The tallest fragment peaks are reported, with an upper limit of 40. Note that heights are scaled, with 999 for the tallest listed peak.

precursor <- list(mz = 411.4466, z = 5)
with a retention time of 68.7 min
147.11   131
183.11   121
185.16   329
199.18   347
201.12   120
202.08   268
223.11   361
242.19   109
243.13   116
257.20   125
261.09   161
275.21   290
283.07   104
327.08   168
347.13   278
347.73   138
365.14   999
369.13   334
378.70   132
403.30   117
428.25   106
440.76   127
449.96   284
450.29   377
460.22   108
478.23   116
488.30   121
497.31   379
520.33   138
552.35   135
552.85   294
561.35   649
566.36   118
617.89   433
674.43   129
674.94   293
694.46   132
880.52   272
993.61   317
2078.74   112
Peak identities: y1 +K = 147.11, y2 +K = 275.21, y3 +K = 403.30, y4 +Y = 566.36, y5 +K = 694.46, y5²⁺ = 347.73, y7 +AD = 880.52, y7²⁺ = 440.76, y8 +L = 993.61, y8²⁺ = 497.31, y9²⁺ +K = 561.35, y10²⁺ +L = 617.89, y11²⁺ +L = 674.43, y11³⁺ = 449.96, b2 +NS = 202.08, b3 +Y = 365.14, b4 +L = 478.23, y2-H2O = 257.20, y8-H2O²⁺ = 488.30, y9-H2O²⁺ = 552.35, y9-NH3²⁺ = 552.85, b3-H2O = 347.13, b4-H2O = 460.22, internal-LK = 242.19, internal-LE = 243.13, internal-KLAD = 428.25, y11³⁺+i = 450.29
Putative peptide: NSYLEVLLKLADKYKKK, probability 0.99
PTMs: none
Source protein: Protein disulfide-isomerase A6 (PDIA6, Q15084)
Stretches of unproven order: N1-S2, E5-V6, A11-D12

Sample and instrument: The sample comes from Homo sapiens. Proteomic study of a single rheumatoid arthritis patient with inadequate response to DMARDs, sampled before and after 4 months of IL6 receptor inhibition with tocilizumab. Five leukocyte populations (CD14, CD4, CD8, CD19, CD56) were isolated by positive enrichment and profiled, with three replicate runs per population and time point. Conditions of this sample: clinical group: rheumatoid arthritis; material: CD8+ T cells; method: LC-MS/MS Q Exactive. Cleaved with trypsin. Spectra were acquired by HCD fragmentation.